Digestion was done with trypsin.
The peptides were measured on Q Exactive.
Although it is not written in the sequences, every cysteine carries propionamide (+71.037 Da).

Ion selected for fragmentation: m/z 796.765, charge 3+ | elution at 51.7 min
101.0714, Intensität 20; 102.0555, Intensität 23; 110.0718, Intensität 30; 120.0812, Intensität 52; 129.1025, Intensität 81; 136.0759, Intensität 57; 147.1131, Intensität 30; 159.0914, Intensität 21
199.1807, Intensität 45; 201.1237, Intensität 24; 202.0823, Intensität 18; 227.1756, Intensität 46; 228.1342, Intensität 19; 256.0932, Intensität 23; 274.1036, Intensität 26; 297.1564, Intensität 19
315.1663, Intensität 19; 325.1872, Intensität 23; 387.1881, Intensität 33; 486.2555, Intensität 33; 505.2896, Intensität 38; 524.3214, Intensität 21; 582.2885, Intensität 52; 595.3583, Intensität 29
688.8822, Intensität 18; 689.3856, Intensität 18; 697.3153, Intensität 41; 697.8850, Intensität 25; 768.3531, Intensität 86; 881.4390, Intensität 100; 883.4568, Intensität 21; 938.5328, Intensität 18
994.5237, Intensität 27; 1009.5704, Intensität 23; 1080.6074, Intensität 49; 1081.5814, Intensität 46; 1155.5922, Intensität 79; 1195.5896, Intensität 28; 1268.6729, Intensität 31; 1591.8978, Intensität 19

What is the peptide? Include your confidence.
- GSELVKPVQAALNSLIADGSYQK - 0.99

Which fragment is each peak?
Q immonium (101.0714) | E immonium (102.0555) | y1-H2O (129.1025) | Y immonium (136.0759) | y1 (147.1131) | int(LI-CO) (199.1807) | int(SL) (201.1237) | int(NS) (202.0823) | int(LI) (227.1756) | int(VQ) (228.1342) | b3-H2O (256.0932) | b3 (274.1036) | int(LNS-H2O) (297.1564) | int(LNS) (315.1663) | int(PVQ) (325.1872) | b4 (387.1881) | b5 (486.2555) | b10++ (505.2896) | y5 (582.2885) | b14-H2O++ (688.8822) | b14-H2O++ isotope (689.3856) | y6 (697.3153) | b14++ (697.8850) | y7 (768.3531) | y8 (881.4390) | b9 (938.5328) | y9 (994.5237) | b10 (1009.5704) | b11 (1080.6074) | y11 (1195.5896)

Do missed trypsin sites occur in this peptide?
There are none.

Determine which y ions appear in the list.
y1, y5, y6, y7, y8, y9 and y11.